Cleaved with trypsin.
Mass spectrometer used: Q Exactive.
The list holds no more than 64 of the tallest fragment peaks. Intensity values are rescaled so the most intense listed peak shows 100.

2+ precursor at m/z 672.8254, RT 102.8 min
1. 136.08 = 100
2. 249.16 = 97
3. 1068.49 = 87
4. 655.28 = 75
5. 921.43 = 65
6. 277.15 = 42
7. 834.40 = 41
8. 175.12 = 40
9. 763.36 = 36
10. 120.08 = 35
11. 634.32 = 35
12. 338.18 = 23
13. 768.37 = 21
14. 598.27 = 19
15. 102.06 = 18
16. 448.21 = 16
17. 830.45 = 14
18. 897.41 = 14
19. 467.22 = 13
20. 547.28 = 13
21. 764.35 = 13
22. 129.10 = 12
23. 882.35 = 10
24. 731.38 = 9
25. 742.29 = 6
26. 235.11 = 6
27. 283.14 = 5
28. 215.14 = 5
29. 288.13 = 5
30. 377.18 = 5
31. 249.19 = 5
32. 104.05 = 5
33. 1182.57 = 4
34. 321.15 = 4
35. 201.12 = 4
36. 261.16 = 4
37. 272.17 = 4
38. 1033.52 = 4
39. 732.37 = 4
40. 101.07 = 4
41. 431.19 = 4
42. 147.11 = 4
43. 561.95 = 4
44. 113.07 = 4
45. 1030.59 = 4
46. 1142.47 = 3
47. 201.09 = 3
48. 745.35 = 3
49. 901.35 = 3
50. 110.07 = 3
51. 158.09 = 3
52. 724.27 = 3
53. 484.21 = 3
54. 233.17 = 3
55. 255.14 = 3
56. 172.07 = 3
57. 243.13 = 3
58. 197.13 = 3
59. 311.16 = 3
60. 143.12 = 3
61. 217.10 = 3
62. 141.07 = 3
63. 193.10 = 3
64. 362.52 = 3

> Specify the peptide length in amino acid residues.
Residue count: 12.

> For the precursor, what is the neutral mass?
1343.636 Da, from (m/z − 1.00728) × 2.

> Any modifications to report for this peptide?
Negative.

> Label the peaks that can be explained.
175.12 is y(1) +R; 377.18 is y(3) +SD; 448.21 is y(4) +A; 547.28 is y(5) +V; 634.32 is y(6) +S; 763.36 is y(7) +E; 834.40 is y(8) +A; 921.43 is y(9) +S; 1068.49 is y(10) +F; 277.15 is b(2) +YL; 158.09 is y(1)-NH3; 431.19 is y(4)-NH3; 745.35 is y(7)-H2O; 249.16 is a(2); 201.09 is internal AE; 217.10 is internal FS-H2O; 235.11 is internal FS; 261.16 is internal LF; 102.06 is Imm-E; 120.08 is Imm-F; 136.08 is Imm-Y

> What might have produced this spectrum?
{"YLFSAESVASDR": "99%"}

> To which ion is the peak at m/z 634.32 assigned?
Ion y(6) is the peak at m/z 634.32: the last 6 residues (SVASDR), charge 1+.

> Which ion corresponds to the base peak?
The m/z 136.08 peak is Imm-Y, meaning the immonium ion of tyrosine.